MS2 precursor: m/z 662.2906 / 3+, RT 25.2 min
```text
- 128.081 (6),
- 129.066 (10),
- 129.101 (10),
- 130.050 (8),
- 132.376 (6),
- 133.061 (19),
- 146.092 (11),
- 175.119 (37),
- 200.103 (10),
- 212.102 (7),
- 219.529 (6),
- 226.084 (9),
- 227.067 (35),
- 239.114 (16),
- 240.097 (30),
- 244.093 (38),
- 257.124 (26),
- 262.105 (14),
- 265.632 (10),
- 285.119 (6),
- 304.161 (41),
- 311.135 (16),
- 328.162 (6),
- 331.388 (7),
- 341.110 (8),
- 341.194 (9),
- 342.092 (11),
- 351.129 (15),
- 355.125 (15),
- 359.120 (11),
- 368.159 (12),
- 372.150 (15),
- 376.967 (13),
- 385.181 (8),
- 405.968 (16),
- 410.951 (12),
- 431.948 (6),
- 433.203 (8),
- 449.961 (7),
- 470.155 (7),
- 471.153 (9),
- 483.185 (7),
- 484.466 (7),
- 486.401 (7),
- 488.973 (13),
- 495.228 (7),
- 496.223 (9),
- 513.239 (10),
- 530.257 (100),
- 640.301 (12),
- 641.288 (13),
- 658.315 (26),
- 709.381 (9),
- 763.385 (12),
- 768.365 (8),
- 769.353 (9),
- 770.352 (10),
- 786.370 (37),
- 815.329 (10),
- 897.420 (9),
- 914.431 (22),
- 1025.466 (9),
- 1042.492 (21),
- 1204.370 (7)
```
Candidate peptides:
1) [Acetyl]-SDQDQQAQQQQQPEER: 0.99
PTMs: acetylation on the N-terminus
Elemental formula: C77H121N27O35
Cleavages seen: 9 of 15
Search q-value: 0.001
Source protein: Cell division cycle protein 48 (PTSG_01991, F2TZJ8)
Protein positions: 2-17
Precursor neutral mass: 1983.850 Da
Order not fixed by the main ion series: D2-Q8
Explained peaks:
  130.05 b1
  175.12 y1
  200.10 QA internal
  227.07 b2-H2O
  244.09 DQ internal
  257.12 QQ internal
  265.63 y4++
  304.16 y2
  328.16 QQA internal
  355.13 b3-H2O
  359.12 DQD internal
  372.15 QDQ internal
  385.18 y6-NH3++
  433.20 y3
  470.16 b4-H2O
  513.24 QQQQ internal
  530.26 y4
  640.30 y5-H2O
  641.29 y5-NH3
  658.32 y5
  768.37 y6-H2O
  769.35 y6-NH3
  786.37 y6
  914.43 y7
  1025.47 y8-NH3
  1042.49 y8

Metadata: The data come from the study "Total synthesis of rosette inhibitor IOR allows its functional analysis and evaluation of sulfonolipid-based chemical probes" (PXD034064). Enzyme: trypsin.